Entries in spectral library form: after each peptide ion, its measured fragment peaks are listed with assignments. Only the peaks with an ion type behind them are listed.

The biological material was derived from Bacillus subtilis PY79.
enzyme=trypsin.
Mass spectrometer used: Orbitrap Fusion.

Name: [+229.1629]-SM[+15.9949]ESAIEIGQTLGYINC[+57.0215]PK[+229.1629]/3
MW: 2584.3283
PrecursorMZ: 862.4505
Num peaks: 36
136.076 22 imm(Y)
187.144 5 internal-TL-CO
215.140 6 internal-TL
230.171 100 whole tag
243.134 5 internal-IE
269.125 12 internal-GQT-H2O
287.136 5 internal-GQT
289.208 6 a1
317.203 13 b1
376.277 51 y1
473.330 100 y2
593.282 6 b3
616.319 7 b4-CH4SO
633.361 20 y3
662.304 11 b4-H2O
680.314 10 b4
687.353 20 b5-CH4SO
723.355 6 a5
730.380 8 y4-NH3
733.338 14 b5-H2O
747.404 45 y4
751.351 71 b5
800.436 17 b6-CH4SO
860.487 23 y5
864.435 40 b6
929.479 50 b7-CH4SO
965.482 6 a7
993.477 98 b7
1023.549 8 y6
1042.563 15 b8-CH4SO
1080.571 24 y7
1099.581 10 b9-CH4SO
1106.562 27 b8
1163.581 16 b9
1193.654 5 y8
1374.678 5 b11-H2O
Est. probability: 0.99

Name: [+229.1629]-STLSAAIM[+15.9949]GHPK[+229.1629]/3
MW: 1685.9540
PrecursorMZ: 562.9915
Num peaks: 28
110.072 23 imm(H)
167.093 7 internal-GH-CO
195.088 3 internal-GH
230.171 28 whole tag
376.277 18 y1
418.251 5 b2
473.330 100 y2
503.341 2 a3
531.336 5 b3
592.377 3 y3-H2O
600.358 10 b4-H2O
610.390 6 y3
618.368 17 b4
661.410 5 a5
667.411 8 y4
671.395 10 b5-H2O
689.406 38 b5
732.448 4 a6
750.449 11 y5-CH4SO
760.443 63 b6
814.447 3 y5
845.532 6 a7
863.532 2 y6-CH4SO
873.527 17 b7
956.564 7 b8-CH4SO
1013.585 10 b9-CH4SO
1020.562 4 b8
1077.583 3 b9
Est. probability: 0.99

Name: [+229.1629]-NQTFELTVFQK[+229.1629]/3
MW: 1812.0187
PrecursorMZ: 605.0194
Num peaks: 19
120.081 48 imm(F)
230.171 100 whole tag
376.277 100 y1
472.273 16 b2
487.310 18 y2-NH3
504.336 39 y2
555.311 10 b3-H2O
573.322 36 b3
651.405 72 y3
692.395 8 a4
720.391 36 b4
733.448 22 y4-NH3
750.474 16 y4
821.440 14 a5
849.434 93 b5
851.518 14 y5
962.518 22 b6
1045.555 42 b7-H2O
1063.564 12 b7
Est. probability: 0.90

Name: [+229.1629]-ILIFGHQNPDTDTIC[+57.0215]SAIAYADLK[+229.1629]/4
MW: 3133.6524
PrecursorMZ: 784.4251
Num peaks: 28
110.071 37 imm(H)
120.081 28 imm(F)
133.043 9 imm(C(cam))
136.076 44 imm(Y)
230.171 99 whole tag
343.255 10 b1
376.277 91 y1
456.340 10 b2
489.362 50 y2
569.423 10 b3
604.389 43 y3
675.425 44 y4
682.883 18 b10²⁺
773.514 15 b5
838.490 42 y5
909.527 20 y6
1038.633 36 b7
1152.675 85 b8
1447.793 11 b11-H2O
1465.806 11 b11
1580.833 46 b12
1653.879 8 a13
1663.870 100 b13-H2O
1681.879 61 b13
1776.954 25 b14-H2O
1794.964 19 b14
2024.018 15 b16-H2O
2096.051 11 b17-NH3
Est. probability: 0.90